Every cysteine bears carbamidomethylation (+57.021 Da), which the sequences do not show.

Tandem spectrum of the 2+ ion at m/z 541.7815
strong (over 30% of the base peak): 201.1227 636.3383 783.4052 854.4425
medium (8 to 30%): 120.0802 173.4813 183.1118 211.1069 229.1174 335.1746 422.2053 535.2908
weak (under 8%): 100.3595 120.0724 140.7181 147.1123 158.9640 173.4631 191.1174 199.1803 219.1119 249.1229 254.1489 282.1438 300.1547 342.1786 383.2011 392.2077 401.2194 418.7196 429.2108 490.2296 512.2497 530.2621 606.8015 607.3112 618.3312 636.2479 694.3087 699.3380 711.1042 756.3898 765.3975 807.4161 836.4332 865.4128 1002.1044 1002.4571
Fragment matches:
y1 +K 147.1123
y3 +GM 335.1746
y4 +S 422.2053
y5 +L 535.2908
y6 +T 636.3383
y7 +F 783.4052
y7 2+ 392.2077
y8 +A 854.4425
b2 +EV 229.1174
b3 +A 300.1547
y6-H2O 618.3312
y7-H2O 765.3975
y7-H2O 2+ 383.2011
y8-H2O 836.4332
y8-H2O 2+ 418.7196
b2-H2O 211.1069
b3-H2O 282.1438
b4-H2O 429.2108
b5-H2O 530.2621
a2 201.1227
internal-AF-CO 191.1174
internal-AF 219.1119
internal-FT 249.1229
imm. F 120.0802
Assignment: EVAFTLSGMK
How sure: almost certain, 99%
Mass error: +0.6 ppm
Share of listed intensity explained: 83%
Bonds covered: 7 of 9
Species: Schizosaccharomyces japonicus
Precursor neutral mass: 1081.548 Da
Residues whose order the peaks leave open: E1-V2, G8-M9

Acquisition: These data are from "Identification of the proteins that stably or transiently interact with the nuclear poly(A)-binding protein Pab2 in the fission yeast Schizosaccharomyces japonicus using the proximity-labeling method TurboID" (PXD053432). The sample was prepared from Schizosaccharomyces japonicus. Sample conditions: material: vegetative cells; genotype: Pab2-TurboID fusion; treatment: bait: Pab2-TurboID proximity labeling; extract: streptavidin enrichment of biotinylated proteins. Digestion enzyme: trypsin. How were the spectra acquired? On Orbitrap Fusion, using HCD.